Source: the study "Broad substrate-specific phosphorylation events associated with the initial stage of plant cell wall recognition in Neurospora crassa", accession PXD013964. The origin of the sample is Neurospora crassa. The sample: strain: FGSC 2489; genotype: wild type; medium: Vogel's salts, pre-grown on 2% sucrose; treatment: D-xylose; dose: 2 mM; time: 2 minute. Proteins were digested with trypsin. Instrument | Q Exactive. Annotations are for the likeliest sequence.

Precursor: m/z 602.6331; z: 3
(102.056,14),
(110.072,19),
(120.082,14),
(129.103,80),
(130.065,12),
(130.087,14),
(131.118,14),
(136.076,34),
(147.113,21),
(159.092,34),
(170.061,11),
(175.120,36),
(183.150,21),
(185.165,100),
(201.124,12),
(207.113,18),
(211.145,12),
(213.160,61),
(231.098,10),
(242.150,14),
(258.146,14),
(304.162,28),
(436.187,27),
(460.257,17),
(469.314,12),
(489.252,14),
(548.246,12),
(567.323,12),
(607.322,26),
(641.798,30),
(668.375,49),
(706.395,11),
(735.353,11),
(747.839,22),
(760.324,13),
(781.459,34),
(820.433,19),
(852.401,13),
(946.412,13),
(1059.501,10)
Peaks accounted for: {"y1": 147.113, "y3": 436.187, "y5": 735.353, "y9++": 641.798, "y11++": 747.839, "b2": 213.160, "y1-H2O": 129.103, "y1-NH3": 130.087, "y2-H2O": 258.146, "a2": 185.165, "DERF internal": 548.246, "PDERFD internal": 760.324, "Imm-E": 102.056, "Imm-F": 120.082, "Imm-W": 159.092}
Proposed peptide: VIVPDERFDWLC(cam)EK (prob. 90%)
Elemental formula: C82H124N20O24S
Calculated monoisotopic mass: 1804.8818 Da
Error: -2.4 ppm
Share of listed intensity explained: 50%
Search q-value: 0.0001
Protein: Obg-like ATPase 1 (NCU02044, Q7SF34)
Taxon: Neurospora crassa